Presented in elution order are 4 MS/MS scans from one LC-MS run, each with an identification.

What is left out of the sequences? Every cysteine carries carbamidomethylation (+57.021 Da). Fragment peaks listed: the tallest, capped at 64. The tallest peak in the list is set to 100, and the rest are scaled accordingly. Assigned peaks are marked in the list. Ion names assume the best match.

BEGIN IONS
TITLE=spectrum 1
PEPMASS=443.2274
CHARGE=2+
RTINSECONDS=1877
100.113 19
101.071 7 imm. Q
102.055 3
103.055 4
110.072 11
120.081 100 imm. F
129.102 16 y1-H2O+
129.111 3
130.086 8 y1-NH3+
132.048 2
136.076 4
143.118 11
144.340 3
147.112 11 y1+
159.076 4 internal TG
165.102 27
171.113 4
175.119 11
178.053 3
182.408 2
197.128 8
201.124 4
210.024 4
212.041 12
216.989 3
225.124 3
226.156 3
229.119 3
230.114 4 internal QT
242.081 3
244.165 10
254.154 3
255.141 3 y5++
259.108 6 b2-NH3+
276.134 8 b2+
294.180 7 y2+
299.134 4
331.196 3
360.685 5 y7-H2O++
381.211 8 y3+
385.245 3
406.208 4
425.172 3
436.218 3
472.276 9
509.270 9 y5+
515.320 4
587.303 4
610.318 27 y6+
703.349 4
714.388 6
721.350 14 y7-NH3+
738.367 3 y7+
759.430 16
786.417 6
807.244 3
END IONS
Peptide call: FQTGASFK (0.99)
PTMs: none
Monoisotopic mass: 884.4392 Da
Error: +1.2 ppm
Share of listed intensity explained: 51%
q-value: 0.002

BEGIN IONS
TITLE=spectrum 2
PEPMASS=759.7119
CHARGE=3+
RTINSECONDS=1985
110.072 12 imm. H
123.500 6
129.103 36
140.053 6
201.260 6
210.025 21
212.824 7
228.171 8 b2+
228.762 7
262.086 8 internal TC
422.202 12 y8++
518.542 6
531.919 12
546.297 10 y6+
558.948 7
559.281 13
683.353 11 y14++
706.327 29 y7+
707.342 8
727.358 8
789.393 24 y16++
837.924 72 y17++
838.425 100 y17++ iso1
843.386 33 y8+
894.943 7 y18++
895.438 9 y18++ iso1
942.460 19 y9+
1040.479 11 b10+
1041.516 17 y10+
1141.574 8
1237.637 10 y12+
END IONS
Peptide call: VKTCNPPDAGPVVVHCSAGVGR (0.99)
PTMs: only the fixed ones
Monoisotopic mass: 2276.1154 Da
Error: -0.7 ppm
Share of listed intensity explained: 72%
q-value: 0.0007

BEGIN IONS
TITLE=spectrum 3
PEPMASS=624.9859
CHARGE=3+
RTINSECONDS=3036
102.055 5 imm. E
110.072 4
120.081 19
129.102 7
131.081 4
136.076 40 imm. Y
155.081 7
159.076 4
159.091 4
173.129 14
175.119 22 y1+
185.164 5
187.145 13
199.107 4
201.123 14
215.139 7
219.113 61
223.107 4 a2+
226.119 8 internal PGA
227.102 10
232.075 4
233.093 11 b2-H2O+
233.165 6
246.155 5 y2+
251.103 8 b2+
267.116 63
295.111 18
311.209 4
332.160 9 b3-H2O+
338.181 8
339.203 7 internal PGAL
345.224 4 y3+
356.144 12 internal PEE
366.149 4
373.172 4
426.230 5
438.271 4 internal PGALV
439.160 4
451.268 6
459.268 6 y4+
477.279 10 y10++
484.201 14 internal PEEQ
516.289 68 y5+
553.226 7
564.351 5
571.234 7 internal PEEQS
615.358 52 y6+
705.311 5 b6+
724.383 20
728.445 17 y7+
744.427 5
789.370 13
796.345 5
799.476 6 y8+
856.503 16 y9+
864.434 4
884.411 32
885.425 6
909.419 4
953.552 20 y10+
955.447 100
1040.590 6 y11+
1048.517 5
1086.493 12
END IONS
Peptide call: YSVPEEQSPGALVGNVAR (0.99)
PTMs: none
Monoisotopic mass: 1871.9377 Da
Error: -1.0 ppm
Share of listed intensity explained: 41%
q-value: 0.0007
Apparently also in the isolation window: YMACCLLYR/2 at m/z 625.28, with b2+ 295.111, y2+ 338.181, b3+ 366.149, y3+ 451.268, y4+ 564.351, y5+ 724.383, y6+ 884.411, y7+ 955.447, y8+ 1086.493

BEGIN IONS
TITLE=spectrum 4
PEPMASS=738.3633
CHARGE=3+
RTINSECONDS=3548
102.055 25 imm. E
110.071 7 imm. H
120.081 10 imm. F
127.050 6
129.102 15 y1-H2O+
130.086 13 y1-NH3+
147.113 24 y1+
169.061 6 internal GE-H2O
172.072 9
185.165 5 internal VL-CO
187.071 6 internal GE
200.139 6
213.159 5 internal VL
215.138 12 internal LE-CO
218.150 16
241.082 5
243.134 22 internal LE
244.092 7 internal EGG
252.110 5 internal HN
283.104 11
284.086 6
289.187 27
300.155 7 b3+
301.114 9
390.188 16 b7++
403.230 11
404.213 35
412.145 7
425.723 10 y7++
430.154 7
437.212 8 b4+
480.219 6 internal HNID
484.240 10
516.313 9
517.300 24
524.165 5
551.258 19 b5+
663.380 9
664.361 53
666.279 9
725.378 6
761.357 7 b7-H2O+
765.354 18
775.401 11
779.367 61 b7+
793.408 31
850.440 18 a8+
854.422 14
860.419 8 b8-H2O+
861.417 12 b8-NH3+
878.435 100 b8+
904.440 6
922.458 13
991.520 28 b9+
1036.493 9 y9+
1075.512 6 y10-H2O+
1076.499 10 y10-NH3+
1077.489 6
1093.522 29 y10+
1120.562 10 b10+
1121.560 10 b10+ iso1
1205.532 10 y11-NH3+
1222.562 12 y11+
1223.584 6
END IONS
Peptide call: LGEHNIDVLEGGEQFIDAEK (0.98)
PTMs: none
Monoisotopic mass: 2212.0648 Da
Error: +1.5 ppm
Share of listed intensity explained: 59%
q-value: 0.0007

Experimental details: Organisms in this study: Mus musculus and Rattus norvegicus. Digestion enzyme: trypsin.